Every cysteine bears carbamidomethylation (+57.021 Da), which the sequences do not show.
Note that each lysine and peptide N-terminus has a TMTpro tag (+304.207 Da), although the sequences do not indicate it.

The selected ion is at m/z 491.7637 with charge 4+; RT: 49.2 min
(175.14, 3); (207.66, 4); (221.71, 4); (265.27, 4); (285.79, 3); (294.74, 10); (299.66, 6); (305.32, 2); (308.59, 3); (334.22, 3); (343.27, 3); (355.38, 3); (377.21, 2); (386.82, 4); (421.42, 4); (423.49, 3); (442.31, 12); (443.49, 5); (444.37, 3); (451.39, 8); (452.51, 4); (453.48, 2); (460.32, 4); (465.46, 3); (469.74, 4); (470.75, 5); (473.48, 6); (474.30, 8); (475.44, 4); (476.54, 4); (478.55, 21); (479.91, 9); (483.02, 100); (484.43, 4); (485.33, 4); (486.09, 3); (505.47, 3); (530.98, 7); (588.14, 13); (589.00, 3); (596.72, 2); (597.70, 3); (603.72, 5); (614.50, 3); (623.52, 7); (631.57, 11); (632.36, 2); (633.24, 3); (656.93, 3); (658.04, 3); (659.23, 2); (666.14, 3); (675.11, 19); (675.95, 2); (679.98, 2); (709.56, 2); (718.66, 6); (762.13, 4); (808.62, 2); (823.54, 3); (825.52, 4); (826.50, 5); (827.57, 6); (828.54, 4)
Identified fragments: 451.39 = y1 | 294.74 = y2 2+ | 631.57 = y9 2+ | 675.11 = y10 2+ | 442.31 = b1 | 478.55 = y6-H2O 2+
ID: HSSSSNSQGSIHK
Conf.: confident
Mods: only the fixed ones
Chemical formula: C69[13C]14H136N22[15N]4O28
Precursor mass error: -5.7 ppm
Backbone bonds with an ion: 5 of 12
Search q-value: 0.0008
Organism: Homo sapiens
Measured neutral mass: 1963.026 Da

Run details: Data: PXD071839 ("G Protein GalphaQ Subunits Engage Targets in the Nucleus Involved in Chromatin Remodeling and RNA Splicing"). The sample was sourced from Homo sapiens. Sample conditions: strain: HEK293A; material: cells; extract: streptavidin pulldown of biotinylated proteins; multiplexed conditions: Galphaq(Q209L)-TurboID, Galphaq(wild type)-TurboID, TurboID-CaaX control. Peptides were generated by digestion with trypsin. Mass spectrometer: Orbitrap Fusion. Fragmentation method: CID. Fragment tolerance: 0.5 m/z.